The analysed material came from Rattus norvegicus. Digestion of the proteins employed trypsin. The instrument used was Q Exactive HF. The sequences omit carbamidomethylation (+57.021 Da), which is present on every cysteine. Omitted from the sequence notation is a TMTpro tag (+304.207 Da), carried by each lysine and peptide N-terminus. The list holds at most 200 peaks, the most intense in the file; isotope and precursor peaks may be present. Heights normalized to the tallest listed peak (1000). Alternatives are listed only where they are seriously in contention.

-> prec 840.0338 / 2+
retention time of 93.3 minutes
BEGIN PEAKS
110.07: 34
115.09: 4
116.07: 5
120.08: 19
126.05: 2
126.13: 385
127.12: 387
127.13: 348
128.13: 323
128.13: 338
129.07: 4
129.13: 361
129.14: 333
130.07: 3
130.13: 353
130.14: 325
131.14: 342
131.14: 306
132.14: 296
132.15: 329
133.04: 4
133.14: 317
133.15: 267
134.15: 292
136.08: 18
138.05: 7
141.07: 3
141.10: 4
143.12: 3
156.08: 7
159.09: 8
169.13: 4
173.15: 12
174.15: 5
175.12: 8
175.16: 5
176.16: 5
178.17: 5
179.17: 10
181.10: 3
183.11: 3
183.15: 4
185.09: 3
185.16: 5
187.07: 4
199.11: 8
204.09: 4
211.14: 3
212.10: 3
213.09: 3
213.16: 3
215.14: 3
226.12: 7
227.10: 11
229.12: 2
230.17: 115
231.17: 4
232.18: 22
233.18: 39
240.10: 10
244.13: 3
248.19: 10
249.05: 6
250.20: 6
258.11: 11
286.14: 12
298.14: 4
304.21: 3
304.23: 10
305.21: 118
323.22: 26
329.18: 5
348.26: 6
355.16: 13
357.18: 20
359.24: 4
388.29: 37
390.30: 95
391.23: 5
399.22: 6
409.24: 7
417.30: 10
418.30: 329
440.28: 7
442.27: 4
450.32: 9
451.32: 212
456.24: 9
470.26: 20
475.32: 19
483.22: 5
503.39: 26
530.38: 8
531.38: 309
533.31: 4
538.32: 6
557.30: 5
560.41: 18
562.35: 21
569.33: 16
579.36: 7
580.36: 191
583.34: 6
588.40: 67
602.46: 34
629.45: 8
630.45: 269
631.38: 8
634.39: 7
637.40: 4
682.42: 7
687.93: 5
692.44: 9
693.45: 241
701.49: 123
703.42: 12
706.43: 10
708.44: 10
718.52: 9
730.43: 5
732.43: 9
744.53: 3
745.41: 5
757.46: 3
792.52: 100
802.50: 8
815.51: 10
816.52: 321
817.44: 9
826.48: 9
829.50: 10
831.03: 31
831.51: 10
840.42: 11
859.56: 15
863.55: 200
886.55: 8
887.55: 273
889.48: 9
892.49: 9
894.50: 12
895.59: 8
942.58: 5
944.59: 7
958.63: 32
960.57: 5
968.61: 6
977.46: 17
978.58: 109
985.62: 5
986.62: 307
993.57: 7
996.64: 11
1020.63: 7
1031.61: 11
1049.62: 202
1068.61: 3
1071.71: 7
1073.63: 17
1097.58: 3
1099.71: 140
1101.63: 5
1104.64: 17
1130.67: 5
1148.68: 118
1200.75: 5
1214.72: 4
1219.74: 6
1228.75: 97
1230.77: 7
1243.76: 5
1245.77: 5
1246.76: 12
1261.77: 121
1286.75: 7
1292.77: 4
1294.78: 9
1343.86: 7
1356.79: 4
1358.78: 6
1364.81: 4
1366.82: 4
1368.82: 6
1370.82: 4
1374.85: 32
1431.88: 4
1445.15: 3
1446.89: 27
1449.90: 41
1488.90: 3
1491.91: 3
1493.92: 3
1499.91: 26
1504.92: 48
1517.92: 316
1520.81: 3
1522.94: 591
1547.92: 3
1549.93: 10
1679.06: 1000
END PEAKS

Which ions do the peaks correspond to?
126.13 reporter; 127.12 reporter; 127.13 reporter; 128.13 reporter; 128.13 reporter; 129.13 reporter; 129.14 reporter; 130.13 reporter; 130.14 reporter; 131.14 reporter; 131.14 reporter; 132.14 reporter; 132.15 reporter; 133.14 reporter; 133.15 reporter; 134.15 reporter; 185.16 internal LV-CO; 187.07 internal AD; 213.16 internal LV; 258.11 internal ADA; 286.14 internal VAD; 305.21 tag ion; 357.18 internal VADA; 390.30 a1; 399.22 internal LVAD; 418.30 b1; 451.32 y1; 503.39 a2; 531.38 b2; 562.35 y2-H2O; 580.36 y2; 602.46 a3; 630.45 b3; 693.45 y3; 701.49 b4; 792.52 y4; 816.52 b5; 831.03 parent-H2O++; 859.56 a6; 863.55 y5; 887.55 b6; 958.63 a7; 960.57 y6-H2O; 968.61 b7-H2O; 978.58 y6; 986.62 b7; 1031.61 y7-H2O; 1049.62 y7; 1071.71 a8; 1099.71 b8; 1130.67 y8-H2O; 1148.68 y8; 1200.75 a9; 1228.75 b9; 1243.76 y9-H2O; 1261.77 y9; 1679.06 parent

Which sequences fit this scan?
LLVADAVIEK
Chance of being right: 99%

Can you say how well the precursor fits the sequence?
From the calculated m/z, 840.0336, an error of +0.3 ppm follows.